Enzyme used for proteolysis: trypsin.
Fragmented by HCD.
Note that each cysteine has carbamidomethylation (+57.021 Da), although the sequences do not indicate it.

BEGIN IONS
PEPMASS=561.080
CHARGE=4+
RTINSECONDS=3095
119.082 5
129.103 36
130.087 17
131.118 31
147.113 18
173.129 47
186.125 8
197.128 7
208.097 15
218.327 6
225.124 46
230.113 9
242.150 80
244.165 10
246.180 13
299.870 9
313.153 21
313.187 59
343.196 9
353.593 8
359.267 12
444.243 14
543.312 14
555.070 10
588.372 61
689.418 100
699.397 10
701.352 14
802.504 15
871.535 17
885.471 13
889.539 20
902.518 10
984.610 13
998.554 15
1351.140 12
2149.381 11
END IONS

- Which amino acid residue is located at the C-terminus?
  Lysine, i.e. K.

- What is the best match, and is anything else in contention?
  * LQALGKIESEGLLSLTTQLVK (very strong)

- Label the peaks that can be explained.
  147.11 y1 +K | 246.18 y2 +V | 359.27 y3 +L | 244.17 y4++ +Q | 588.37 y5 +T | 689.42 y6 +T | 802.50 y7 +L | 889.54 y8 +S | 242.15 b2 +LQ | 313.19 b3 +A | 129.10 y1-H2O | 130.09 y1-NH3 | 871.54 y8-H2O | 984.61 y9-H2O | 225.12 b2-NH3 | 186.13 int GK | 230.11 int TQ | 343.20 int TQL | 444.24 int LTTQ

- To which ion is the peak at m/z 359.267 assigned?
  Peak at m/z 359.267, assigned y3: the last 3 residues (LVK), charge 1+.

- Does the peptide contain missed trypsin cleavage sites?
  The missed-cleavage count is 1, with no cut after K6.